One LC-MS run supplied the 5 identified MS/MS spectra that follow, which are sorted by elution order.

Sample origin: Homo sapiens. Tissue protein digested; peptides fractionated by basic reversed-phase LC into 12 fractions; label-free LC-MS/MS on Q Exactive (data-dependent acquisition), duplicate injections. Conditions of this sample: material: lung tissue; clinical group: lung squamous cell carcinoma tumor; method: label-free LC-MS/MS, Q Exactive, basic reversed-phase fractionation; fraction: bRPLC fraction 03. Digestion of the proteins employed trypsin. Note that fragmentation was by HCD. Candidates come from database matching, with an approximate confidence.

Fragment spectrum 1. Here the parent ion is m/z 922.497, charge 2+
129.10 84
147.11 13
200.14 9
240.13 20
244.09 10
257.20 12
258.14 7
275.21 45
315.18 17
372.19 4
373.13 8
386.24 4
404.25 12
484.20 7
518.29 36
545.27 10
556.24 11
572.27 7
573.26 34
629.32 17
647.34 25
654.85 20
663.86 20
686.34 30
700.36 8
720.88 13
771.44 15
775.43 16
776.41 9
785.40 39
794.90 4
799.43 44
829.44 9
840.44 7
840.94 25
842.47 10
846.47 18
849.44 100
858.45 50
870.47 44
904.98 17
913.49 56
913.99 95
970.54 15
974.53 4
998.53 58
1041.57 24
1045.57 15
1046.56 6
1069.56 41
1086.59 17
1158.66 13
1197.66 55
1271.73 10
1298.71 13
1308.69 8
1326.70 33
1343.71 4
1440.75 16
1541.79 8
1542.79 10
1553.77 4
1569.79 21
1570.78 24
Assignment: ASREEILAQAKENEKK
How sure: 99%
Ions assigned:
| m/z | ion |
|---|---|
| 129.10 | y1-H2O |
| 147.11 | y1 |
| 200.14 | internal AK |
| 240.13 | internal KE-H2O |
| 244.09 | internal EN |
| 257.20 | y2-H2O |
| 258.14 | internal KE |
| 275.21 | y2 |
| 315.18 | b3 |
| 372.19 | internal KEN |
| 373.13 | internal ENE |
| 386.24 | y3-H2O |
| 404.25 | y3 |
| 518.29 | y4 |
| 545.27 | a5 |
| 556.24 | b5-NH3 |
| 573.26 | b5 |
| 629.32 | y5-H2O |
| 647.34 | y5 |
| 654.85 | b12-H2O++ |
| 663.86 | b12++ |
| 686.34 | b6 |
| 720.88 | b13++ |
| 771.44 | a7 |
| 775.43 | y6 |
| 785.40 | b14++ |
| 799.43 | b7 |
| 829.44 | y7-NH3 |
| 840.44 | b15-H2O++ |
| 840.94 | b15-NH3++ |
| 842.47 | a8 |
| 846.47 | y7 |
| 849.44 | b15++ |
| 870.47 | b8 |
| 913.49 | precursor-H2O++ |
| 913.99 | precursor-NH3++ |
| 970.54 | a9 |
| 974.53 | y8 |
| 998.53 | b9 |
| 1041.57 | a10 |
| 1045.57 | y9 |
| 1069.56 | b10 |
| 1158.66 | y10 |
| 1197.66 | b11 |
| 1271.73 | y11 |
| 1298.71 | a12 |
| 1308.69 | b12-H2O |
| 1326.70 | b12 |
| 1440.75 | b13 |
| 1541.79 | a14 |
| 1542.79 | a14 13C |
| 1569.79 | b14 |
| 1570.78 | b14 13C |

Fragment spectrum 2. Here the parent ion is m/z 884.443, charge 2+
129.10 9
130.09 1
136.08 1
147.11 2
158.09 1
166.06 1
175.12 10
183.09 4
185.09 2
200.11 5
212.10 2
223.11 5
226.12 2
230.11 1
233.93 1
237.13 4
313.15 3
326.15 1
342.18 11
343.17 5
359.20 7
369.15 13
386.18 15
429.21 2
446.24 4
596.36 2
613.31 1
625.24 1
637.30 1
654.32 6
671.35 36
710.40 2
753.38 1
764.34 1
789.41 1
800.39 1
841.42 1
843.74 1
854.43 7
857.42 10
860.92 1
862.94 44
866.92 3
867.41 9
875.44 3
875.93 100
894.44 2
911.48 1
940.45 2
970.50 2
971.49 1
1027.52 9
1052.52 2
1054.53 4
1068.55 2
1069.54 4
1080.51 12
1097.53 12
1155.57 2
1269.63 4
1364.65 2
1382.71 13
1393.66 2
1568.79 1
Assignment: [+43.0058]-RADLNQGIGEPQSPSR
How sure: 99%
Ions assigned:
| m/z | ion |
|---|---|
| 158.09 | y1-NH3 |
| 175.12 | y1 |
| 185.09 | internal SP |
| 200.11 | b1 |
| 226.12 | internal PQ |
| 313.15 | internal PQS |
| 342.18 | y3-NH3 |
| 359.20 | y3 |
| 369.15 | b3-NH3 |
| 386.18 | b3 |
| 429.21 | y8++ |
| 446.24 | y4 |
| 613.31 | b5 |
| 654.32 | y6-NH3 |
| 671.35 | y6 |
| 800.39 | y7 |
| 857.42 | y8 |
| 875.44 | precursor-H2O++ |
| 875.93 | precursor-NH3++ |
| 894.44 | b8-NH3 |
| 911.48 | b8 |
| 970.50 | y9 |
| 1027.52 | y10 |
| 1069.54 | a10 |
| 1080.51 | b10-NH3 |
| 1097.53 | b10 |
| 1155.57 | y11 |
| 1269.63 | y12 |
| 1382.71 | y13 |
| 1568.79 | y15 |

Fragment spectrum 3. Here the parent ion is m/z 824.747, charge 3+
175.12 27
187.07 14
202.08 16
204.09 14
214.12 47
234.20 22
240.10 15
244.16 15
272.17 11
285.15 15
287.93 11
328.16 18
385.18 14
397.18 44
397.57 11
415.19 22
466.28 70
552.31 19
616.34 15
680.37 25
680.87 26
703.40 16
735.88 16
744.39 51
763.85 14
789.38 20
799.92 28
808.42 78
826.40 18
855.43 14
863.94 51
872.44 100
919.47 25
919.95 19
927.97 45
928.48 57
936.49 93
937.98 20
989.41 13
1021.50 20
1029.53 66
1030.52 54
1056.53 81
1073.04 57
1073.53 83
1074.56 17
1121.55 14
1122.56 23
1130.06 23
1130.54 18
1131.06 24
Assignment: [+43.0058]-GLNSWQQQQQQQQQPRPPPR
How sure: 99%
Ions assigned:
| m/z | ion |
|---|---|
| 175.12 | y1 |
| 202.08 | internal NS |
| 214.12 | b2 |
| 272.17 | y2 |
| 328.16 | b3 |
| 385.18 | internal QQQ |
| 397.18 | b4-H2O |
| 415.19 | b4 |
| 466.28 | y4 |
| 552.31 | y9++ |
| 616.34 | y10++ |
| 680.37 | y11++ |
| 680.87 | y11++ 13C |
| 735.88 | y12-NH3++ |
| 744.39 | y12++ |
| 799.92 | y13-NH3++ |
| 808.42 | y13++ |
| 863.94 | y14-NH3++ |
| 872.44 | y14++ |
| 927.97 | y15-NH3++ |
| 928.48 | y15-NH3++ 13C |
| 936.49 | y15++ |
| 1029.53 | y16++ |
| 1073.04 | y17++ |
| 1073.53 | y17++ 13C |
| 1121.55 | y18-NH3++ |
| 1130.06 | y18++ |

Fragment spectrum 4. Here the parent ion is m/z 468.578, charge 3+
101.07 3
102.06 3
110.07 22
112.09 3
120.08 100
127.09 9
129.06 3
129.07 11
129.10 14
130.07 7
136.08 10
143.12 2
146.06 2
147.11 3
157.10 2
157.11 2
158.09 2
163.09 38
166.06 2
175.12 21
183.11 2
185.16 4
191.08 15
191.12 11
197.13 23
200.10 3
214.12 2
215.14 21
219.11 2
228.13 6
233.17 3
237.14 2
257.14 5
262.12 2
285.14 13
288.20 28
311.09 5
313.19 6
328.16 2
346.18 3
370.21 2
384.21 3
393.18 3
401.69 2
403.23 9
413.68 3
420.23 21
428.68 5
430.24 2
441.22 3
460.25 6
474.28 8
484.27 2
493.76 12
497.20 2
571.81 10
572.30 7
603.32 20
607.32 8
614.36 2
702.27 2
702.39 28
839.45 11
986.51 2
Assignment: [+43.0058]-FAGVFHVEKNGR
How sure: 99%
Ions assigned:
| m/z | ion |
|---|---|
| 101.07 | internal AG-CO |
| 102.06 | imm E |
| 110.07 | imm H |
| 112.09 | imm R-NH3 |
| 120.08 | imm F |
| 129.07 | internal AG |
| 129.10 | internal GV-CO |
| 157.10 | internal GV |
| 157.11 | y1-H2O |
| 158.09 | y1-NH3 |
| 163.09 | a1 |
| 175.12 | y1 |
| 191.08 | b1 |
| 228.13 | internal AGV |
| 237.14 | internal HV |
| 257.14 | internal FH-CO |
| 262.12 | b2 |
| 285.14 | internal FH |
| 346.18 | y3 |
| 384.21 | internal VFH |
| 420.23 | y7++ |
| 441.22 | internal GVFH |
| 474.28 | y4 |
| 493.76 | y8++ |
| 571.81 | y10++ |
| 603.32 | y5 |
| 607.32 | y11++ |
| 702.39 | y6 |
| 839.45 | y7 |
| 986.51 | y8 |

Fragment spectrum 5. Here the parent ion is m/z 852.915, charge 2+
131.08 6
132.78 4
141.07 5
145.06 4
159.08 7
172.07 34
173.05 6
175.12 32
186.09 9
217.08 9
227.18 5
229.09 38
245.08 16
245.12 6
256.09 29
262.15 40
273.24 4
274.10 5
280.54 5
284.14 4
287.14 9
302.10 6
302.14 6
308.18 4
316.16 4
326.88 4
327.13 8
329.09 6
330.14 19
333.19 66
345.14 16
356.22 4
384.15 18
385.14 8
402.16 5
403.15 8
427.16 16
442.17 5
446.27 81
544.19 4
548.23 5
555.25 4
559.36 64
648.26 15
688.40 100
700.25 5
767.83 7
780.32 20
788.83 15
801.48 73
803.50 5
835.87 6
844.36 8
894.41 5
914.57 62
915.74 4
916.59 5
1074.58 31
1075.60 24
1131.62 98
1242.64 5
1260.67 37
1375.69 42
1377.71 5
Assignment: [+43.0058]-GAGTDEGC[+57.0215]LIEILASR
How sure: 99%
Ions assigned:
| m/z | ion |
|---|---|
| 131.08 | internal GT-CO |
| 141.07 | internal GT-H2O |
| 159.08 | internal GT |
| 172.07 | b2 |
| 175.12 | y1 |
| 217.08 | internal TD |
| 227.18 | internal LI |
| 229.09 | b3 |
| 245.08 | internal DE |
| 245.12 | y2-NH3 |
| 256.09 | internal GTD-H2O |
| 262.15 | y2 |
| 274.10 | internal GTD |
| 302.10 | internal DEG |
| 302.14 | a4 |
| 316.16 | y3-NH3 |
| 330.14 | b4 |
| 333.19 | y3 |
| 345.14 | internal AGTD |
| 356.22 | internal LIE |
| 403.15 | internal GTDE |
| 427.16 | b5-H2O |
| 446.27 | y4 |
| 559.36 | y5 |
| 688.40 | y6 |
| 801.48 | y7 |
| 914.57 | y8 |
| 1131.62 | y10 |
| 1260.67 | y11 |
| 1375.69 | y12 |